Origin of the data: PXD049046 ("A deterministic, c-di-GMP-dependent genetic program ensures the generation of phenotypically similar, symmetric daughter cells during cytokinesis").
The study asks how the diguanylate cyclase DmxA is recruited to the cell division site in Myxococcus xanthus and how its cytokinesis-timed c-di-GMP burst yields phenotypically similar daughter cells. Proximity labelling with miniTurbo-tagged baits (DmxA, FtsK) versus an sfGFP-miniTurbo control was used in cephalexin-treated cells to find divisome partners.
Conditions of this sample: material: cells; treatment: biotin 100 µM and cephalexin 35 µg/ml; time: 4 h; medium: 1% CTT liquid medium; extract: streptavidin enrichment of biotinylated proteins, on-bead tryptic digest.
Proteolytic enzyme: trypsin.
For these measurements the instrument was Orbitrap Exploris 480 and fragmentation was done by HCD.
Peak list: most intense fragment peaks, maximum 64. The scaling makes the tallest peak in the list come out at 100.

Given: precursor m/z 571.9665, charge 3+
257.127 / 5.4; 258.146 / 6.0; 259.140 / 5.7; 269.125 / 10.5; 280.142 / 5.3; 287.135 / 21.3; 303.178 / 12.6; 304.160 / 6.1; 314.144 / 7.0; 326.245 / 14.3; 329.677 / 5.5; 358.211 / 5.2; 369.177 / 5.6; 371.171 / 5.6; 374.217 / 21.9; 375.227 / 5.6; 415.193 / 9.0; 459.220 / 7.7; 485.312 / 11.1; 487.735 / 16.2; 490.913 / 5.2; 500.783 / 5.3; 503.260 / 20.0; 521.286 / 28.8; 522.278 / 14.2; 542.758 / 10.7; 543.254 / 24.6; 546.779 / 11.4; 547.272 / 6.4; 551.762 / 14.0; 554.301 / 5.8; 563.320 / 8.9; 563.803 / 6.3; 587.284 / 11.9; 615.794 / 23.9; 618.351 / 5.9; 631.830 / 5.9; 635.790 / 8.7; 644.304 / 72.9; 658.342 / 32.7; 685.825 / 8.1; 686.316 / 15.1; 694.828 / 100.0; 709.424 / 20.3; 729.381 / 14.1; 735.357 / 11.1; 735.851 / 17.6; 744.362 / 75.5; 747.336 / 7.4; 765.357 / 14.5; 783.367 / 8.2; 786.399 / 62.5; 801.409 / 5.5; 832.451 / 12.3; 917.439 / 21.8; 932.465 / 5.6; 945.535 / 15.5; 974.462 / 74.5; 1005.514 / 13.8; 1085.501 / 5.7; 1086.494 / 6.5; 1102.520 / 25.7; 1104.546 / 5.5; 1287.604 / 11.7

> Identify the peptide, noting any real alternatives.
- IIVTGGAQGMGAHFAQR, high

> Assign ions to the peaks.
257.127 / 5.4 int. GAQ; 258.146 / 6.0 int. VTG; 259.140 / 5.7 n/a; 269.125 / 10.5 n/a; 280.142 / 5.3 n/a; 287.135 / 21.3 int. TGGA; 303.178 / 12.6 y2; 304.160 / 6.1 n/a; 314.144 / 7.0 int. GGAQ; 326.245 / 14.3 b3; 329.677 / 5.5 y5++; 358.211 / 5.2 n/a; 369.177 / 5.6 n/a; 371.171 / 5.6 n/a; 374.217 / 21.9 y3; 375.227 / 5.6 n/a; 415.193 / 9.0 n/a; 459.220 / 7.7 y8++; 485.312 / 11.1 n/a; 487.735 / 16.2 y9++; 490.913 / 5.2 n/a; 500.783 / 5.3 n/a; 503.260 / 20.0 n/a; 521.286 / 28.8 y4; 522.278 / 14.2 n/a; 542.758 / 10.7 n/a; 543.254 / 24.6 y10-NH3++; 546.779 / 11.4 n/a; 547.272 / 6.4 n/a; 551.762 / 14.0 y10++; 554.301 / 5.8 n/a; 563.320 / 8.9 n/a; 563.803 / 6.3 n/a; 587.284 / 11.9 y11++; 615.794 / 23.9 y12++; 618.351 / 5.9 n/a; 631.830 / 5.9 n/a; 635.790 / 8.7 y13-NH3++; 644.304 / 72.9 y13++; 658.342 / 32.7 y5; 685.825 / 8.1 y14-H2O++; 686.316 / 15.1 y14-NH3++; 694.828 / 100.0 y14++; 709.424 / 20.3 n/a; 729.381 / 14.1 y6; 735.357 / 11.1 y15-H2O++; 735.851 / 17.6 y15-NH3++; 744.362 / 75.5 y15++; 747.336 / 7.4 n/a; 765.357 / 14.5 n/a; 783.367 / 8.2 n/a; 786.399 / 62.5 y7; 801.409 / 5.5 n/a; 832.451 / 12.3 n/a; 917.439 / 21.8 y8; 932.465 / 5.6 n/a; 945.535 / 15.5 n/a; 974.462 / 74.5 y9; 1005.514 / 13.8 n/a; 1085.501 / 5.7 y10-NH3; 1086.494 / 6.5 n/a; 1102.520 / 25.7 y10; 1104.546 / 5.5 n/a; 1287.604 / 11.7 y13